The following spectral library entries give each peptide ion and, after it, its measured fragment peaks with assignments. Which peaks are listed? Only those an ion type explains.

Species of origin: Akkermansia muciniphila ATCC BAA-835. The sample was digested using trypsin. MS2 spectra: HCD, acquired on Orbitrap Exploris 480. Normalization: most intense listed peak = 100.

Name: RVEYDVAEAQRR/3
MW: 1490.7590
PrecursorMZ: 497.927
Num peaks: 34
102.055 6 imm E
112.087 9 imm R-NH3
136.075 2 imm Y
157.108 3 y1-H2O
175.118 18 y1
201.087 2 internal AE
265.661 29 y4^2
279.095 2 internal YD
330.180 2 y5^2
332.160 4 b5^2
365.703 4 y6^2
385.217 11 b3
415.235 100 y7^2
442.251 6 y3-NH3
491.923 3 precursor-H2O^3
492.251 61 precursor-NH3^3
513.286 15 y4-NH3
548.283 7 b4
554.282 10 y9^2
618.800 14 y10^2
642.328 18 y5-NH3
646.282 9 b5-NH3
650.824 3 b11-NH3^2
659.333 12 b11^2
659.826 6 y11-NH3^2
663.308 85 b5
668.335 42 y11^2
713.365 20 y6-NH3
730.392 3 y6
745.353 3 b6-NH3
762.378 19 b6
833.411 10 b7
934.457 3 a8
962.456 12 b8
Confidence: very high, 99%